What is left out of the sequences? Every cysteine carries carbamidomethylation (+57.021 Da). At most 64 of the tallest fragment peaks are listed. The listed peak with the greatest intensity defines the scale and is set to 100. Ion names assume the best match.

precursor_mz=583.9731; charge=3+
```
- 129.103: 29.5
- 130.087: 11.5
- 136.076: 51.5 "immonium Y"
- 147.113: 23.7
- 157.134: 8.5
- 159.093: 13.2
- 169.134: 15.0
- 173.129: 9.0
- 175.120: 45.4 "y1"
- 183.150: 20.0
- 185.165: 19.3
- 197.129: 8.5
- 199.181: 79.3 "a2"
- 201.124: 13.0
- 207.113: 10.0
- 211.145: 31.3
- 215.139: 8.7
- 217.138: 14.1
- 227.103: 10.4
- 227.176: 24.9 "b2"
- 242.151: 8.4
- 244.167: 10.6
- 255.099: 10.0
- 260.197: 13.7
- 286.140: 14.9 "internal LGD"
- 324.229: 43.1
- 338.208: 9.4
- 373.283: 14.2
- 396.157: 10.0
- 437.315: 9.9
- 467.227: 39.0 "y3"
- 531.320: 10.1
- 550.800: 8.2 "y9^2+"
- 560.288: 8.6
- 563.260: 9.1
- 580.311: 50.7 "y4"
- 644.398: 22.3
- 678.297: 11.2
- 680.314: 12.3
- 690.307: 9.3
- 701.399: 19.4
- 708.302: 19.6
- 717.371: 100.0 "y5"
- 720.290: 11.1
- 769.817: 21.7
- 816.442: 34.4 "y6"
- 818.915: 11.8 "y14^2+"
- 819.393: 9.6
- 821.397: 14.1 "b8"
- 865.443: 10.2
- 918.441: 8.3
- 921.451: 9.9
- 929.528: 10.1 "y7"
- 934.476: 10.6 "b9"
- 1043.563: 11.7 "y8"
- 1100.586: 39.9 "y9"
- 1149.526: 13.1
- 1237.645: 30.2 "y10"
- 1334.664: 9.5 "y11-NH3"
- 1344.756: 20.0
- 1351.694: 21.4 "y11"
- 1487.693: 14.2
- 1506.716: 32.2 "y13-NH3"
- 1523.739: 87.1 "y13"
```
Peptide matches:
1. LLGDNHGNIVHLYER	firm
PTMs: none; Elemental formula: C77H120N24O23; Theoretical neutral mass: 1748.8958 Da; Intensity explained: 54%; Measured neutral mass: 1748.897 Da; Specificity: one end was not made by the enzyme; Stretches of unproven order: G3-D4, Y13-E14

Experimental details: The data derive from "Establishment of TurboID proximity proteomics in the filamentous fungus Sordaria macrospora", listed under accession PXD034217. Material from Sordaria macrospora was analysed. Protein cleavage by trypsin. Acquisition was done on Q Exactive HF. Charge deconvolution was applied to those fragments whose charge was readable.